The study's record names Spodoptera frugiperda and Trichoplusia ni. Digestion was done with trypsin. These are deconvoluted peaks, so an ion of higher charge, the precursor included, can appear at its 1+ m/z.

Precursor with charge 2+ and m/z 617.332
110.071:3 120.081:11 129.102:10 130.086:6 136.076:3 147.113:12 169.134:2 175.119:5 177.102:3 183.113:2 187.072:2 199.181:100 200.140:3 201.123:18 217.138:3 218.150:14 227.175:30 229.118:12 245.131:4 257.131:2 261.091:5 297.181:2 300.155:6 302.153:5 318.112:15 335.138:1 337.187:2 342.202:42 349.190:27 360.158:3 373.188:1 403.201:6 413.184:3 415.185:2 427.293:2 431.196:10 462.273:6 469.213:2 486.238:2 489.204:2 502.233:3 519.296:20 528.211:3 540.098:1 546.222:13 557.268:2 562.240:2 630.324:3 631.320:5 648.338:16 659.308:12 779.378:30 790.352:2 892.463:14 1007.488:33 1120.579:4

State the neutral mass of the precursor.
Taking the proton mass 1.00728 off the m/z and then multiplying by 2 gives 1232.649 Da.

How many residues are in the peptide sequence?
Length: 11 residues.

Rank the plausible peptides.
* LLDIMEGLMAK: 99%

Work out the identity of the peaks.
147.11 (y1) | 218.15 (y2) | 349.19 (y3) | 462.27 (y4) | 519.30 (y5) | 648.34 (y6) | 779.38 (y7) | 892.46 (y8) | 1007.49 (y9) | 1120.58 (y10) | 227.18 (b2) | 342.20 (b3) | 129.10 (y1-H2O) | 130.09 (y1-NH3) | 200.14 (y2-H2O) | 201.12 (y2-NH3) | 630.32 (y6-H2O) | 199.18 (a2) | 187.07 (int. EG) | 217.14 (int. IM-CO) | 229.12 (int. LD) | 245.13 (int. IM) | 261.09 (int. ME) | 300.16 (int. EGL) | 302.15 (int. GLM) | 318.11 (int. MEG) | 360.16 (int. DIM) | 373.19 (int. GLMA) | 431.20 (int. IMEG) | 489.20 (int. DIME)

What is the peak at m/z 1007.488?
The peak at m/z 1007.488 belongs to y9, i.e. the last 9 residues (DIMEGLMAK), charge 1+.